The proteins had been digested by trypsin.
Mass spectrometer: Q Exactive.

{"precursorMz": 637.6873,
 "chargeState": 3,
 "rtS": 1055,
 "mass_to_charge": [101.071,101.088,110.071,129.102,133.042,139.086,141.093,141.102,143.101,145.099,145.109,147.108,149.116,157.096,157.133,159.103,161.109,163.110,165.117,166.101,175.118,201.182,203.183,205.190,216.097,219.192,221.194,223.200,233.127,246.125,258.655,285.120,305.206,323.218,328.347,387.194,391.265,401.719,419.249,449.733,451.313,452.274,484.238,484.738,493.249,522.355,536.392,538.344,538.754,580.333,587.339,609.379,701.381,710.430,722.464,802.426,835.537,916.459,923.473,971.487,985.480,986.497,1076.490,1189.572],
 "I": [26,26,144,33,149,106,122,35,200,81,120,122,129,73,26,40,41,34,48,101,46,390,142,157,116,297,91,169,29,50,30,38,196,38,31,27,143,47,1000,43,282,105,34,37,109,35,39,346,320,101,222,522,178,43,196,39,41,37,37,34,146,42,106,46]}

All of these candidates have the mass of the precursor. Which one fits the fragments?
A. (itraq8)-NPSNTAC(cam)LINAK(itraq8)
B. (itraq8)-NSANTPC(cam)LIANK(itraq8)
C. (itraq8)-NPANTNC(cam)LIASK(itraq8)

C; (itraq8)-NPANTNC(cam)LIASK(itraq8). Looking at matched b and y ions, we get 3 for A, 2 for B and 10 for C.

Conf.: 0.99
Assignments:
133.042 → immonium C(cam)
305.206 → cleaved tag
419.249 → b1
451.313 → y1
538.344 → y2
587.339 → b3
609.379 → y3
701.381 → b4
722.464 → y4
802.426 → b5
835.537 → y5
916.459 → b6
1076.490 → b7
1189.572 → b8